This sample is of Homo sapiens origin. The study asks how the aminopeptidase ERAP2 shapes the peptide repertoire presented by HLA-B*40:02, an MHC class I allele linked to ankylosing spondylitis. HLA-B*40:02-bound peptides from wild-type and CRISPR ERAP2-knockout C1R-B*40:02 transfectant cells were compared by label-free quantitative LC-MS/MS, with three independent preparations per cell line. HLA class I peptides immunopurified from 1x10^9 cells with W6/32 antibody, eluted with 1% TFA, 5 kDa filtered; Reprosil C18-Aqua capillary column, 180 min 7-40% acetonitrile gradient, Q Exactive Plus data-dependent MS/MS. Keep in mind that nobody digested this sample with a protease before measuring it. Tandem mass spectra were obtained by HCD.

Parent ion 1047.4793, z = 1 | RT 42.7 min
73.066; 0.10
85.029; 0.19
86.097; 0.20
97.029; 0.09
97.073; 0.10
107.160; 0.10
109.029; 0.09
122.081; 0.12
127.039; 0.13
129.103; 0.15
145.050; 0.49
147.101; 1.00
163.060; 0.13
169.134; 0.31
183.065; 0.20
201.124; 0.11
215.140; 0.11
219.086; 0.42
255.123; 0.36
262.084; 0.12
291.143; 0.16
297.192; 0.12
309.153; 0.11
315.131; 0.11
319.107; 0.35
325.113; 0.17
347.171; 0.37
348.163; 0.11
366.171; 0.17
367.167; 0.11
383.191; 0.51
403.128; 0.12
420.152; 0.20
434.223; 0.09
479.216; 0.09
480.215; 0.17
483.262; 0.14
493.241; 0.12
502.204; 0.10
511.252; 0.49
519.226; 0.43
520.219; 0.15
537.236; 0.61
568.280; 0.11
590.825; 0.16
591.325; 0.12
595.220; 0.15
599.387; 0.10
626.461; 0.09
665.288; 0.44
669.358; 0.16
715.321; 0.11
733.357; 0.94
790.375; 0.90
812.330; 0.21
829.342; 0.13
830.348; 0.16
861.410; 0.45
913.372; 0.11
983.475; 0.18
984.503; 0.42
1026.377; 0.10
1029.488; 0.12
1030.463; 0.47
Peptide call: GEAGPVGNM(+15.99)TV (very strong)
PTMs: oxidation on M9
Monoisotopic mass: 1046.4703 Da
Error: +1.7 ppm
Share of listed intensity explained: 42%
Cleavages seen: 6 of 10
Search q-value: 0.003
Protein's organism: Homo sapiens
Residues whose order the peaks leave open: G1-E2, P5-V6, M9-V11
Peaks accounted for:
y2-H2O	201.124
b4	315.131
internal-GNM(+15.99)	319.107
y3	366.171
y4	480.215
b6-H2O	493.241
b6	511.252
y5-H2O	519.226
y5	537.236
b7	568.280
b8-NH3	665.288
y7-CH4SO	669.358
y7	733.357
y8	790.375
b9-NH3	812.330
y9	861.410
b10-NH3	913.372
prec-NH3	1030.463